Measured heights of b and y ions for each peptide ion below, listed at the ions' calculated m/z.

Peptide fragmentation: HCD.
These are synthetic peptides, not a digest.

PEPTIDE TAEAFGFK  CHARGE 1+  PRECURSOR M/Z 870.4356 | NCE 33
peak 147.113 28 = y1
peak 173.092 41 = b2
peak 294.181 37 = y2
peak 302.135 61 = b3
peak 351.203 100 = y3
peak 373.172 50 = b4
peak 498.271 92 = y4
peak 520.240 7 = b5
peak 569.308 60 = y5
peak 577.262 17 = b6
peak 698.351 26 = y6
peak 724.330 6 = b7
peak 769.388 8 = y7

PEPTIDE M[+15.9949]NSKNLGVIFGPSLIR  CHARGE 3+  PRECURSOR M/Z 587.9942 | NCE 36
peak 175.119 18 = y1
peak 262.086 6 = b2
peak 288.203 4 = y2
peak 293.190 16 = y5++
peak 349.118 5 = b3
peak 381.184 6 = b7++
peak 401.287 4 = y3
peak 430.718 5 = b8++
peak 477.213 1 = b4
peak 488.319 15 = y4
peak 585.372 47 = y5
peak 591.255 5 = b5
peak 642.393 100 = y6
peak 643.385 24 = y12++
peak 704.340 4 = b6
peak 761.361 28 = b7
peak 789.462 96 = y7
peak 860.429 30 = b8
peak 902.546 23 = y8
peak 973.514 2 = b9
peak 1001.614 3 = y9

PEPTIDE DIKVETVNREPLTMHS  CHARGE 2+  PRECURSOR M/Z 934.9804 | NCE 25
peak 243.109 48 = y2
peak 357.213 7 = b3
peak 374.149 14 = y3
peak 456.282 14 = b4
peak 475.197 17 = y4
peak 685.334 24 = y6
peak 748.409 10 = b13++
peak 756.877 3 = y13++
peak 785.440 7 = b7
peak 813.930 17 = b14++
peak 820.925 24 = y14++
peak 877.467 41 = y15++
peak 882.459 100 = b15++
peak 1055.584 7 = b9
peak 1084.520 7 = y9
peak 1183.589 7 = y10
peak 1184.627 21 = b10
peak 1284.636 7 = y11
peak 1394.764 7 = b12
peak 1413.679 7 = y12
peak 1495.812 7 = b13

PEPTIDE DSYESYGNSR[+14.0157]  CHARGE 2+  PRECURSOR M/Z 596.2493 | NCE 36
peak 189.135 10 = y1
peak 203.066 10 = b2
peak 276.167 5 = y2
peak 366.130 4 = b3
peak 390.210 5 = y3
peak 447.231 44 = y4
peak 495.172 2 = b4
peak 610.294 39 = y5
peak 697.326 100 = y6
peak 826.369 55 = y7
peak 989.432 11 = y8